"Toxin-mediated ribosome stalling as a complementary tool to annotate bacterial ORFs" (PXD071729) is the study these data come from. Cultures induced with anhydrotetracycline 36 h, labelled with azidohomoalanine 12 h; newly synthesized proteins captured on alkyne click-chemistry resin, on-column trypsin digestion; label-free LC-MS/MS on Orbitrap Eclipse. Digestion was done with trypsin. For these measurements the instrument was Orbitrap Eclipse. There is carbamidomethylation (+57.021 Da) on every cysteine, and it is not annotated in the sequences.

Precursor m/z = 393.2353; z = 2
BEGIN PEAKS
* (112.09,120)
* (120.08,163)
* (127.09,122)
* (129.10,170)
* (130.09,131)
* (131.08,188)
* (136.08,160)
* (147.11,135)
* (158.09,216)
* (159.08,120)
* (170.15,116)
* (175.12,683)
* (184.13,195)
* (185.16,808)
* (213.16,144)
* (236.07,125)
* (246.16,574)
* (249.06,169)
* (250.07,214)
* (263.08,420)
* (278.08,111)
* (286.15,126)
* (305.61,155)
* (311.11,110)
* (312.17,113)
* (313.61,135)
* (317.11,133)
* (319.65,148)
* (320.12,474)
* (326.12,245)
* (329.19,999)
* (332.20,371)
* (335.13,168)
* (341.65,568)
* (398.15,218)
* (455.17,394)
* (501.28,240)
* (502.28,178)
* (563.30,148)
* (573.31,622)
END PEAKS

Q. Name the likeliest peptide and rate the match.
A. VLAAQQR - 90%

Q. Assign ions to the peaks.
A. 175.12 y_1 | 502.28 y_4 | 573.31 y_5 | 213.16 b_2 | 158.09 y_1-NH3 | 286.15 y_2-NH3 | 185.16 a_2 | 112.09 Imm-R-NH3

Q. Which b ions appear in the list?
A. b2.